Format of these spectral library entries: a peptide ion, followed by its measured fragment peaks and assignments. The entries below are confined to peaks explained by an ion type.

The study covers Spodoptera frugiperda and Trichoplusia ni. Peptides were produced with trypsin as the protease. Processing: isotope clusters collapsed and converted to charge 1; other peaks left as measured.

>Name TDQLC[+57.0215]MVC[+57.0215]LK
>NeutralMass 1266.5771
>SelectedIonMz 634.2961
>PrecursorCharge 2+
mass | INTENSITY | Ion
129.102 | 56 | y1-18
130.086 | 34 | y1-17
133.043 | 36 | C(cam) immonium
147.113 | 63 | y1
189.087 | 38 | a2
217.082 | 56 | b2
260.197 | 29 | y2
327.130 | 36 | b3-18
345.140 | 93 | b3
391.147 | 44 | int. C[+57.0215]MV
420.227 | 100 | y3
519.296 | 47 | y4
650.337 | 39 | y5
//
Confidence: 99%

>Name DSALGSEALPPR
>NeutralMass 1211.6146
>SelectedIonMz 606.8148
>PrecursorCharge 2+
mass | INTENSITY | Ion
143.118 | 14 | int. LG-28
158.092 | 13 | y1-17
171.113 | 10 | int. LG
175.071 | 8 | a2
175.119 | 74 | y1
185.056 | 48 | b2-18
203.066 | 14 | b2
242.150 | 11 | int. ALG
256.092 | 86 | b3-18
272.172 | 12 | y2
274.103 | 35 | b3
352.197 | 28 | y3-17
369.224 | 89 | y3
482.309 | 12 | y4
553.348 | 25 | y5
682.388 | 14 | y6
769.421 | 22 | y7
808.429 | 8 | y8-18
826.440 | 100 | y8
939.525 | 23 | y9
//
Confidence: 99%

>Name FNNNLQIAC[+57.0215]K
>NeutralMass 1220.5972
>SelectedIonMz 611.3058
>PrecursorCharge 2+
mass | INTENSITY | Ion
120.081 | 100 | F immonium
129.102 | 17 | y1-18
130.086 | 11 | y1-17
133.043 | 12 | C(cam) immonium
147.113 | 21 | y1
229.094 | 11 | int. NN
232.075 | 6 | int. AC[+57.0215]
234.124 | 5 | a2
242.150 | 7 | int. LQ
245.092 | 11 | b2-17
262.118 | 17 | b2
289.133 | 7 | y2-18
290.116 | 5 | y2-17
307.143 | 43 | y2
313.185 | 3 | int. QIA
342.178 | 6 | int. NNL
343.139 | 3 | int. NNN
345.159 | 3 | int. IAC[+57.0215]
356.192 | 4 | int. NLQ
359.135 | 4 | b3-17
376.161 | 3 | b3
378.181 | 31 | y3
456.221 | 2 | int. NNNL
470.236 | 3 | int. NNLQ
491.265 | 19 | y4
586.260 | 3 | b5-17
602.296 | 15 | parent-18(2+)
619.322 | 11 | y5
732.407 | 11 | y6
846.452 | 6 | y7
943.467 | 3 | y8-17
960.493 | 10 | y8
//
Confidence: 99%